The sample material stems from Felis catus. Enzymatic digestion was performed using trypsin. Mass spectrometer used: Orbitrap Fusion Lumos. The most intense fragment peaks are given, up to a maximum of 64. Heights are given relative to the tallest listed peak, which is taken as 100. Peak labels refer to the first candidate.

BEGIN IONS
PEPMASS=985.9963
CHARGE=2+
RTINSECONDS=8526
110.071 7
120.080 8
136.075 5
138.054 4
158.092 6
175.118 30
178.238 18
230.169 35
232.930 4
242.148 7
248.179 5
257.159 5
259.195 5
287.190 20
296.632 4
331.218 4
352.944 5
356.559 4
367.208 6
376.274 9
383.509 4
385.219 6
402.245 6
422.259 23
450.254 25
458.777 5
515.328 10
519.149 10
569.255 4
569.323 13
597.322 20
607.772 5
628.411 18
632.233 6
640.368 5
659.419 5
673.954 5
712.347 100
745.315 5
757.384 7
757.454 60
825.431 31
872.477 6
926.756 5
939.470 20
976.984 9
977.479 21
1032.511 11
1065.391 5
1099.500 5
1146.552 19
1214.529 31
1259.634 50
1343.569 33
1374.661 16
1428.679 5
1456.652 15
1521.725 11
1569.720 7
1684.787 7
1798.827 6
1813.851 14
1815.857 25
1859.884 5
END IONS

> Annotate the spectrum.
175.118: y1 +R, 402.245: y3 +QV, 515.328: y4 +L, 628.411: y5 +I, 757.454: y6 +E, 872.477: y7 +D, 1032.511: y8 +C[+57.0215], 1146.552: y9 +N, 1259.634: y10 +I, 1374.661: y11 +D, 1521.725: y12 +F, 1684.787: y13 +Y, 287.190: b1 +[+229.1629]-G, 450.254: b2 +Y, 597.322: b3 +F, 712.347: b4 +D, 825.431: b5 +I, 939.470: b6 +N, 1099.500: b7 +C[+57.0215], 1214.529: b8 +D, 1343.569: b9 +E, 1456.652: b10 +I, 158.092: y1-17, 257.159: y2-17, 385.219: y3-17, 259.195: a1, 422.259: a2, 569.323: a3, 976.984: prec-18^2+, 977.479: prec-17^2+, 242.148: int. LQ, 519.149: int. NC[+57.0215]DE, 120.080: imm(F), 136.075: imm(Y), 230.169: cleaved tag

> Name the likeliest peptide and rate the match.
1. [+229.1629]-GYFDINC[+57.0215]DEILQVR (near certain, 99%)

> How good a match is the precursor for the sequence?
Calculated m/z: 985.9958; error: +0.5 ppm.

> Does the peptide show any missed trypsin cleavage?
Missed sites: 0.

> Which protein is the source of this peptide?
Cathelicidin antimicrobial peptide C-terminal domain-containing protein (CAMP, A0ABI8AQL2), residues 151 to 164.

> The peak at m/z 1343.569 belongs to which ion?
The signal at m/z 1343.569 corresponds to b9, namely the first 9 residues (GYFDINCDE), charge 1+.